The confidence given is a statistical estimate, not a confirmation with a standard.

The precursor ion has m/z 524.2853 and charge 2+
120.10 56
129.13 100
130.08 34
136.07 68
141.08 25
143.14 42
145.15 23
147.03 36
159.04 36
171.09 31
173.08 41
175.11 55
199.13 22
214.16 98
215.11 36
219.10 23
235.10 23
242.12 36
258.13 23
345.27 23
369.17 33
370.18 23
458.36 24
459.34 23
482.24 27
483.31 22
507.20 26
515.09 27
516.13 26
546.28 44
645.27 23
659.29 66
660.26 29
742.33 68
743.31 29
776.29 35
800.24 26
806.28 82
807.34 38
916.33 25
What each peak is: y(1) +R (175.11), y(3) +GL (345.27), y(5) +SN (546.28), y(6) +L (659.29), y(7) +M[+15.9949] (806.28), b(1) +[+57.0215]-A (129.13), b(2) +L (242.12), b(7)-H2O (742.33), a(2) (214.16), prec-H2O++ (515.09), y(6) isotope (660.26), y(7) isotope (807.34)
Peptide: [+57.0215]-ALM[+15.9949]LSNGLR, probability 0.85 or something else, probability 0.15
Mods: carbamidomethylation on the N-terminus and oxidation on M3; Precursor error: +1.7 ppm; Explained intensity: 44%; Backbone bonds with an ion: 6 of 8; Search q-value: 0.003; From protein: aldehyde dehydrogenase (NAD(+)) (A0A913Y8K8); Protein's organism: Exaiptasia diaphana

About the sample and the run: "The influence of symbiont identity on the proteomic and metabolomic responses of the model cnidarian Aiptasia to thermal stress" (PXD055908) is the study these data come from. Species of origin: Exaiptasia diaphana. Sample details: material: host tissue fraction (symbionts removed). Protein cleavage by trypsin. Run on Orbitrap Fusion Lumos, fragmented with HCD. Fragment tolerance: 0.5 m/z.